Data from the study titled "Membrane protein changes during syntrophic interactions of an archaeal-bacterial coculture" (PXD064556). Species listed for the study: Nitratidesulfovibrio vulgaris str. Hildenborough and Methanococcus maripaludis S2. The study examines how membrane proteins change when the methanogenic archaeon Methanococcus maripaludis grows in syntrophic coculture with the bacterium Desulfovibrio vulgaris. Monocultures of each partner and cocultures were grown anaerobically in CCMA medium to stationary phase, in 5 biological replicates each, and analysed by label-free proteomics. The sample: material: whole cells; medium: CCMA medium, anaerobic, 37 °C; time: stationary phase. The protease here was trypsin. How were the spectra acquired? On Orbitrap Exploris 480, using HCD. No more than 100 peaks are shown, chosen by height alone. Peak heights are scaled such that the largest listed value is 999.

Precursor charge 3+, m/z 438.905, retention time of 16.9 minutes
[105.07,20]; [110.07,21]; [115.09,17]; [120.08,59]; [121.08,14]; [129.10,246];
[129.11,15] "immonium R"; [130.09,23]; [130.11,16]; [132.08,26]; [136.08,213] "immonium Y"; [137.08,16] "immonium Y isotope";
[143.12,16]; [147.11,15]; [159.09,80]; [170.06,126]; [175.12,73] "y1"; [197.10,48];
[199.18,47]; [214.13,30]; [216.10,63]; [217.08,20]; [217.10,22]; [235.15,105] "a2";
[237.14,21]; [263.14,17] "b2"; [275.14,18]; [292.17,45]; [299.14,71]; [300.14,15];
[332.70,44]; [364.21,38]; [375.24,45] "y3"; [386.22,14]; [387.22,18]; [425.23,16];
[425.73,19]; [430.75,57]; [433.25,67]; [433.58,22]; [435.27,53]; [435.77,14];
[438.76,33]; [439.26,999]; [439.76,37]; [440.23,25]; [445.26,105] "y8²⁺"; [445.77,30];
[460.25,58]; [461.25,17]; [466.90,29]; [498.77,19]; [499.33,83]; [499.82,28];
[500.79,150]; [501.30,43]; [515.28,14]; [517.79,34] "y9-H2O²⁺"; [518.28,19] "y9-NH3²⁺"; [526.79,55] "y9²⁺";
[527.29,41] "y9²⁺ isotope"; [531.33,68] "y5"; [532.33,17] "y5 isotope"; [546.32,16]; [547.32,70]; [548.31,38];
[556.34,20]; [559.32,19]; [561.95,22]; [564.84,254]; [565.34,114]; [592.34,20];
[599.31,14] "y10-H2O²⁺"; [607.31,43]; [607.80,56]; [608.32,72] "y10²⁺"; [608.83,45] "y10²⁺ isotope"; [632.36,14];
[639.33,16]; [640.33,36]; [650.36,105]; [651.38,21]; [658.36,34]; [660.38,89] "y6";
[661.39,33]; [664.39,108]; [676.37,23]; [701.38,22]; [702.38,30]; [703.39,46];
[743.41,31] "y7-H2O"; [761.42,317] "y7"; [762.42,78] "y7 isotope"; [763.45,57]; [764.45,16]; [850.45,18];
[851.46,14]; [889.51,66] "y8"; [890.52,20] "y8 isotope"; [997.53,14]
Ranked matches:
1) VYYKTEGVSLR (90%)
Modified residues: none
Elemental formula: C60H95N15O18
Monoisotopic mass: 1313.6980 Da
Intensity explained: 27%
Cleavages seen: 8 of 10
Protein match: Lipoprotein, putative (DVU_0148, Q72FR5)
Location: 181-191
Species: Nitratidesulfovibrio vulgaris
Neutral mass: 1313.693 Da
Stretches of unproven order: G7-V8, S9-L10